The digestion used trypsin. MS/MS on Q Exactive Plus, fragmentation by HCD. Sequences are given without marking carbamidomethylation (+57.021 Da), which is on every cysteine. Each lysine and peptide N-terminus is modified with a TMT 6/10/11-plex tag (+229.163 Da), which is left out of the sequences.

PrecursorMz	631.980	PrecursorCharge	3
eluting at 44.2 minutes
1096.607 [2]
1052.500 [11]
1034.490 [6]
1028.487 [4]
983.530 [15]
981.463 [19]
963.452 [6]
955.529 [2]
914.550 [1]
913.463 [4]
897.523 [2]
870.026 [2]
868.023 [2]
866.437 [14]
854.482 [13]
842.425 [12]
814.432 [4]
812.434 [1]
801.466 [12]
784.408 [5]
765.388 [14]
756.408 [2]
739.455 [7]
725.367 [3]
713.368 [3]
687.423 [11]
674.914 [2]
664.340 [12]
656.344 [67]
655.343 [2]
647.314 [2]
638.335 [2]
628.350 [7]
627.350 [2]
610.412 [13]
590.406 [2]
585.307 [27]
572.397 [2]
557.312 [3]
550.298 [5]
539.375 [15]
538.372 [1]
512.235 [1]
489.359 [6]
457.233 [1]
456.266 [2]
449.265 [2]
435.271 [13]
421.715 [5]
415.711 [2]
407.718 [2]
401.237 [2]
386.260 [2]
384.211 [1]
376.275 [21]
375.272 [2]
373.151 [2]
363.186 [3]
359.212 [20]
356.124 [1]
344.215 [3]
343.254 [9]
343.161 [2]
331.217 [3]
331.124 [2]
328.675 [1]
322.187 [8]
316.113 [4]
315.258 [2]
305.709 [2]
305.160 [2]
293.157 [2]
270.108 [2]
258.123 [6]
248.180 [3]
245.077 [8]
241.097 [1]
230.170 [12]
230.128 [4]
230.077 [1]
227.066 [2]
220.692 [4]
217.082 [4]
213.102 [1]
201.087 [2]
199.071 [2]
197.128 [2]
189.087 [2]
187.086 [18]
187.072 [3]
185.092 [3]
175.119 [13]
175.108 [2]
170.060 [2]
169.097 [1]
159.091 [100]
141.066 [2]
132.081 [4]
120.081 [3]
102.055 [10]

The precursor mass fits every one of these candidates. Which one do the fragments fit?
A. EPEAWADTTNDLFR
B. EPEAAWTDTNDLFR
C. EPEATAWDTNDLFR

A. How many b and y ions does each candidate match? 16 for A, 12 for B and 10 for C.

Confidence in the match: firm
Marked peaks: imm. E at 102.055, imm. F at 120.081, imm. W at 159.091, y(1) at 175.119, AD internal at 187.072, DT-CO internal at 189.087, DT-H2O internal at 199.071, EA internal at 201.087, DT internal at 217.082, ND internal at 230.077, AW-CO internal at 230.128, intact tag at 230.170, AW internal at 258.123, y(2)-NH3 at 305.160, y(2) at 322.187, TND internal at 331.124, a(1) at 331.217, NDL internal at 343.161, b(1) at 359.212, WAD internal at 373.151, y(3) at 435.271, b(2) at 456.266, y(4) at 550.298, a(3) at 557.312, b(3) at 585.307, a(4) at 628.350, b(4)-H2O at 638.335, y(5)-NH3 at 647.314, b(4) at 656.344, y(5) at 664.340, y(6) at 765.388, a(5) at 814.432, b(5) at 842.425, y(7) at 866.437, b(6) at 913.463, y(8)-H2O at 963.452, y(8) at 981.463, b(7) at 1028.487, y(9)-H2O at 1034.490, y(9) at 1052.500